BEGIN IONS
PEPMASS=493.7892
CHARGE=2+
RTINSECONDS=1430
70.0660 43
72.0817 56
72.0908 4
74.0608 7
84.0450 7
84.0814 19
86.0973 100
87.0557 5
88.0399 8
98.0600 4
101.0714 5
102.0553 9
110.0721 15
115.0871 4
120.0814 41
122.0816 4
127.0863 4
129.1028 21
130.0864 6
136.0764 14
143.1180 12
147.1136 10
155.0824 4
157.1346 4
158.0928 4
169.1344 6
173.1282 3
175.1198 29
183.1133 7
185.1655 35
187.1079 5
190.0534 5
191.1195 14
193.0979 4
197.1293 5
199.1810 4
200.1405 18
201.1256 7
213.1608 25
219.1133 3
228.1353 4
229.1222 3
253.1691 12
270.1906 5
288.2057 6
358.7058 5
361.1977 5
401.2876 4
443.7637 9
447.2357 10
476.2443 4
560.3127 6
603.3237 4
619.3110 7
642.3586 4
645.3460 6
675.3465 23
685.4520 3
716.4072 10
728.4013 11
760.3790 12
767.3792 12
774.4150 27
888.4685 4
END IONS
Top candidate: VLVS(fo)LSAGGR
Estimated confidence: 90%
Modified residues: formylation on S4
Precursor mass error: +8.3 ppm
Protein: Annexin A4 (ANXA4, P09525)
Residues: 151-160
Order not shown by the fragments: V1-L2, S6-G9
Interpreted peaks:
  175.1198 y1
  447.2357 y5
  560.3127 y6
  675.3465 y7
  774.4150 y8
  213.1608 b2
  158.0928 y1-NH3
  185.1655 a2
  173.1282 LS-CO internal
  183.1133 LS-H2O internal
  201.1256 LS internal
  72.0817 immonium V
  86.0973 immonium L/I

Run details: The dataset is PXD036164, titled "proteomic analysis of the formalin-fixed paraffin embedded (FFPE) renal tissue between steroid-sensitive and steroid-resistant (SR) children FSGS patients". Species of origin: Homo sapiens. Conditions of this sample: material: kidney biopsy, formalin-fixed paraffin-embedded; clinical group: focal segmental glomerulosclerosis (children). Digestion was done with trypsin. Measured on Q Exactive HF (HCD).